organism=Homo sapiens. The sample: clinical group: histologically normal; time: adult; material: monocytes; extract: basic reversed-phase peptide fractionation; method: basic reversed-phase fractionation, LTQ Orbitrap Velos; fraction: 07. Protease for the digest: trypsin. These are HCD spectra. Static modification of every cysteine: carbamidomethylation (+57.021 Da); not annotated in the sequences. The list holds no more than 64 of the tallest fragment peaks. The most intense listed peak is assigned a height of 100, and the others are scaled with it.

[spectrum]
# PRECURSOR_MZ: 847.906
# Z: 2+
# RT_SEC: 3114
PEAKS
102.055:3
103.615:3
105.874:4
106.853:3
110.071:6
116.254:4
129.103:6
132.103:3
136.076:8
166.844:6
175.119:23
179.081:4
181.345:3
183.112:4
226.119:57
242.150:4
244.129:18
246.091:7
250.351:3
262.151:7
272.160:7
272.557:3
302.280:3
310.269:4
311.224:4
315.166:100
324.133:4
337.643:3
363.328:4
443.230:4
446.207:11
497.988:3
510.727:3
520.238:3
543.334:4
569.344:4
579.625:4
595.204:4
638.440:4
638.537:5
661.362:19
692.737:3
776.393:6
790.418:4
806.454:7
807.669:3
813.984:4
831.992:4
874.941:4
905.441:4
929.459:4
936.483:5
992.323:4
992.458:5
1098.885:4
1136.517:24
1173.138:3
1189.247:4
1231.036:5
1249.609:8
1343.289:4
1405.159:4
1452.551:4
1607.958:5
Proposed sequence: (+43.01)-SLAMLGSSEDNTALSR
ID confidence: 99%
Elemental formula: C67H115N21O28S
Theoretical neutral mass: 1693.7941 Da
Share of listed intensity explained: 59%
Protein: Sorting nexin-1 (SNX1, Q13596)
Residues: 350-365
Precursor neutral mass: 1693.797 Da
Fragment assignments:
immonium E 102.055
y1 175.119
b2-H2O 226.119
b2 244.129
y2 262.151
internal ALS 272.160
b3 315.166
b4 446.207
y6 661.362
y7 776.393
y8 905.441
y9 992.458
y11 1136.517
y12 1249.609